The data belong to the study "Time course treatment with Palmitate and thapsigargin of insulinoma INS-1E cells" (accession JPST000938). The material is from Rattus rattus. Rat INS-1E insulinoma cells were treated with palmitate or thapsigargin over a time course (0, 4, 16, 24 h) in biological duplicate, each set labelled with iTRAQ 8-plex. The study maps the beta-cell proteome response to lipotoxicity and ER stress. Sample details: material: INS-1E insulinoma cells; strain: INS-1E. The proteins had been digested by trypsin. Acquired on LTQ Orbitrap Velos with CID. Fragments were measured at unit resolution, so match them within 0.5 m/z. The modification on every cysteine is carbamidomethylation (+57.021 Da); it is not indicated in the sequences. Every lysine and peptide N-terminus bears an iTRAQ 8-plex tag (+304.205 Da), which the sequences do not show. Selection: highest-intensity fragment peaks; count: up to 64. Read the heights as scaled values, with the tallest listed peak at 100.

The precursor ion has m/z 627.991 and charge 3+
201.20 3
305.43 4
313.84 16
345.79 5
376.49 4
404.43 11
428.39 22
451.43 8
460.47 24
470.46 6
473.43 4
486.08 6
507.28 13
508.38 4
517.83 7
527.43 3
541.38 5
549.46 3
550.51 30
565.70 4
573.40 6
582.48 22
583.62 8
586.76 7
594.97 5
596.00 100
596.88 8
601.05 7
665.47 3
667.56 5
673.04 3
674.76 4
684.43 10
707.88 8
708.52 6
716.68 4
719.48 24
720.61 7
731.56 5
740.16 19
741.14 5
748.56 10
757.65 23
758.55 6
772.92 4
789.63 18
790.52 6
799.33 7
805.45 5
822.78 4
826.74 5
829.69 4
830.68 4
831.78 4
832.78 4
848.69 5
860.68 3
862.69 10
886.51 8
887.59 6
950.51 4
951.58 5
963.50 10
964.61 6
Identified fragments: 719.48 = b4+, 460.47 = y7++, 582.48 = y9++, 740.16 = y12++, 404.43 = b1+, 963.50 = b6+, 720.61 = b4+ 13C, 517.83 = y8++, 964.61 = b6+ 13C, 805.45 = y6+
Putative peptide: VSLDEDNDRLM[Oxidation]VR
Confidence: 99%
Mods: oxidation on M11
Elemental formula: C70[13C]7H132N23[15N]O28S
Calculated monoisotopic mass: 1880.9569 Da
Bonds covered: 5 of 12
From protein: Seizure 6-like protein 2 (Sez6l2, A6I9J3)
Position in protein: 395-407
Neutral mass: 1880.951 Da